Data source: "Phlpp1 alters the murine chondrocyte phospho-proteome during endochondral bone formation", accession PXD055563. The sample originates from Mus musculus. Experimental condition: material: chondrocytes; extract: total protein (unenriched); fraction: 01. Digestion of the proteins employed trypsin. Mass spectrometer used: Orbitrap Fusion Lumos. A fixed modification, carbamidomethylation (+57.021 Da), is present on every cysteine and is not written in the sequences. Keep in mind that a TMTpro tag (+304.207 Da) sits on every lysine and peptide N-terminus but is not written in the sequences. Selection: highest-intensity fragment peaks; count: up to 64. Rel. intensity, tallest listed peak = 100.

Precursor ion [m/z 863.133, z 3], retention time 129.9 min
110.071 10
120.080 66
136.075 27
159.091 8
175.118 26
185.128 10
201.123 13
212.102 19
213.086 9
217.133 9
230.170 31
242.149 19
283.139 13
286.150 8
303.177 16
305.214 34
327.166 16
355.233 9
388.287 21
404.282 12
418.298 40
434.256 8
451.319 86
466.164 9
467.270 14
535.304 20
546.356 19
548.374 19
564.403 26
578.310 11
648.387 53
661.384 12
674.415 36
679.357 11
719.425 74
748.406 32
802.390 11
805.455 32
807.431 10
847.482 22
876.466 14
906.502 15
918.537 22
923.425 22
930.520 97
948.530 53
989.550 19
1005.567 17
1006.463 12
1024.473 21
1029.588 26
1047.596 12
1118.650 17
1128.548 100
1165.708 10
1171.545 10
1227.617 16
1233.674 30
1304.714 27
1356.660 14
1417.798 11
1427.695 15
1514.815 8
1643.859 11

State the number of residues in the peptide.
20 residues.

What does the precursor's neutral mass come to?
2586.377 Da, i.e. (m/z − 1.00728) × 3.

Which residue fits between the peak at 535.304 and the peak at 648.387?
Here the gap is 113.083, a match for leucine or isoleucine (L/I) with its residue mass of 113.084.

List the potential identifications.
ETLAQTVLAEVPTQMVSYFR, probability 99%

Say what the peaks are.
[(1128.55, "y9"), (930.52, "b6-H2O"), (719.43, "b4"), (120.08, "imm(F)"), (948.53, "b6"), (648.39, "b3"), (305.21, "whole tag"), (136.08, "imm(Y)"), (1029.59, "b7-H2O"), (175.12, "y1"), (847.48, "b5"), (535.30, "b2"), (1227.62, "y10"), (327.17, "PTQ internal"), (1427.70, "y12"), (1356.66, "y11"), (201.12, "TV internal"), (1047.60, "b7"), (802.39, "y6"), (185.13, "LA internal"), (434.26, "b1")]

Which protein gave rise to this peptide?
Copine-1 (Cpne1, Q8C166), residues 494 to 513.

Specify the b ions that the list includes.
b1, b2, b3, b4, b5, b6 and b7.

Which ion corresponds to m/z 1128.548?
What appears at m/z 1128.548 is y9, namely the last 9 residues (PTQMVSYFR), charge 1+.

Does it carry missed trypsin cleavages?
Count: 0.